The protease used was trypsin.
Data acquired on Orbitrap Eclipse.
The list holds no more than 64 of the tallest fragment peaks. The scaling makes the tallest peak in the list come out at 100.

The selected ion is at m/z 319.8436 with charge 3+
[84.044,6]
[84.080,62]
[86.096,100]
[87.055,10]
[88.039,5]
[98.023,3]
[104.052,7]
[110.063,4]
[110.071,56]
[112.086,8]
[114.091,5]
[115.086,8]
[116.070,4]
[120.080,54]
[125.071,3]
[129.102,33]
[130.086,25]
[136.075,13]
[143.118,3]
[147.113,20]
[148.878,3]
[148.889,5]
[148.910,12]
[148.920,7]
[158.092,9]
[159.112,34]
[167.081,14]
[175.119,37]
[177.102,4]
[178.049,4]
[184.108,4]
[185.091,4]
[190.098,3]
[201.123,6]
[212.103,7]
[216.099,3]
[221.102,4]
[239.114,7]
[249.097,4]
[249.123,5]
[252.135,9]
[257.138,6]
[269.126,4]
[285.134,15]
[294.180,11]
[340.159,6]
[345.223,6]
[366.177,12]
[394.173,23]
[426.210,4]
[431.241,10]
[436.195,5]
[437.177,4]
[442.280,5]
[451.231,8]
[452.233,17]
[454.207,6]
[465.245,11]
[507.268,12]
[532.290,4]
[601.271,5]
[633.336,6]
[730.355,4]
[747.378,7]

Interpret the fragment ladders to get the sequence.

Precursor record: m/z 319.8436 | charge 3+ | neutral mass 956.509 Da.

y series, read from the C-terminus, starting from water plus a proton (19.018):
y1 147.113: +128.095 = K
y2 294.180: +147.067 = F
y3 431.241: +137.061 = H
y4 532.290: +101.049 = T
y5 633.336: +101.046 = T
y6 747.378: +114.042 = N
The whole peptide (MH+) lies 210.14 above the last y ion, matching a gap that may be L/I + P (this step gives no order)

Together the steps give <210.14>NTTHFK, with each open stretch written as its mass.

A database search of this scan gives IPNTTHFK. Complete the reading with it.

210.14 = IP (calculated 210.137)
Peptide mass: 956.508 Da (calculated).

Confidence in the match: 0.99
Explained peaks:
- 147.11: y1
- 294.18: y2
- 431.24: y3
- 532.29: y4
- 633.34: y5
- 747.38: y6
- 129.10: y1-H2O
- 130.09: y1-NH3
- 730.36: y6-NH3
- 340.16: internal TTH
- 454.21: internal NTTH
- 84.08: Imm-K-NH3
- 86.10: Imm-L/I
- 87.06: Imm-N
- 110.07: Imm-H
- 120.08: Imm-F